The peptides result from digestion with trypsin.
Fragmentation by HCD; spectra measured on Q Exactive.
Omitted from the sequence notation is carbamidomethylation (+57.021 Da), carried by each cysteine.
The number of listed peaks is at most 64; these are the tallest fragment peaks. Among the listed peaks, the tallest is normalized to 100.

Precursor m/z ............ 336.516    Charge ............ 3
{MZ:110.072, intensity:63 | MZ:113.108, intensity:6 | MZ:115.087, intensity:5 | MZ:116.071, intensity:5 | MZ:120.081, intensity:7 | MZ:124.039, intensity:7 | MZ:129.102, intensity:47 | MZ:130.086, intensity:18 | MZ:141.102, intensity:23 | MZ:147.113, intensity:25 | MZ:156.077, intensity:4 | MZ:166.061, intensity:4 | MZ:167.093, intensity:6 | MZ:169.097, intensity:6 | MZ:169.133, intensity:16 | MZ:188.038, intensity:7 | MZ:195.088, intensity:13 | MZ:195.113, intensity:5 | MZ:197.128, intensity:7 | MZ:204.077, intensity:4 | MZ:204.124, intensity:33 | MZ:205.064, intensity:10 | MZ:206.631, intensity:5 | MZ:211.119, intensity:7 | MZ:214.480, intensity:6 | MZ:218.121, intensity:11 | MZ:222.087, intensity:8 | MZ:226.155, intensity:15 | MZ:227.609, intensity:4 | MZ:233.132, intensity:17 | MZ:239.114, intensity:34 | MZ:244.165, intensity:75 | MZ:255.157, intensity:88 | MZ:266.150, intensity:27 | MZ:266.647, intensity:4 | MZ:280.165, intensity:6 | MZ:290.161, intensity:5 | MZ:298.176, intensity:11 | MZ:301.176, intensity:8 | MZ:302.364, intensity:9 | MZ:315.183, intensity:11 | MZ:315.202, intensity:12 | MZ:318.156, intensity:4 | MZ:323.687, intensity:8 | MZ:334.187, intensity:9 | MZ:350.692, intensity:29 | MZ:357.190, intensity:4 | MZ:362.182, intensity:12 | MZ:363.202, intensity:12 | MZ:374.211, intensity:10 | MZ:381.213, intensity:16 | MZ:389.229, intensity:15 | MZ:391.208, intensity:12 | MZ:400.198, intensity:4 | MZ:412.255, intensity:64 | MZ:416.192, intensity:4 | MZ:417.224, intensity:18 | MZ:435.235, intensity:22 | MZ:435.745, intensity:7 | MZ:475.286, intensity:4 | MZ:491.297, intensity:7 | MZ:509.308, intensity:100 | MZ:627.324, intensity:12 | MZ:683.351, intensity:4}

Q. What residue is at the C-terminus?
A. Lysine, K.

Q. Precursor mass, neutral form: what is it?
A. (m/z − 1.00728) × 3 = 1006.526 Da.

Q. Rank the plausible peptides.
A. M[+15.9949]ITHPPAPK, probability 0.99

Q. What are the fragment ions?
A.
y1 +K: 147.113
y2 +P: 244.165
y3 +A: 315.202
y4 +P: 412.255
y4^2+: 206.631
y5 +P: 509.308
y5^2+: 255.157
y6^2+ +H: 323.687
y7^2+ +T: 374.211
y1-18: 129.102
y1-17: 130.086
y2-18: 226.155
y3-17: 298.176
b2-64: 197.128
b4-64: 435.235
a2: 233.132
precursor-64^3+: 315.183
internal PA-28: 141.102
internal PA: 169.097
internal PP: 195.113
internal TH-28: 211.119
internal TH: 239.114
internal PPA: 266.150
internal PPAP: 363.202
immonium H: 110.072

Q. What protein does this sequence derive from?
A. IcmL protein (icmL, Q6QFU5), residues 44 to 52 (not unique: other genes encoding it, 1).

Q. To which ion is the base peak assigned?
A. What appears at m/z 509.308 is y5, namely the last 5 residues (PPAPK), charge 1+.

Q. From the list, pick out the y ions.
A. y1, y2, y3, y4, y5, y6 and y7.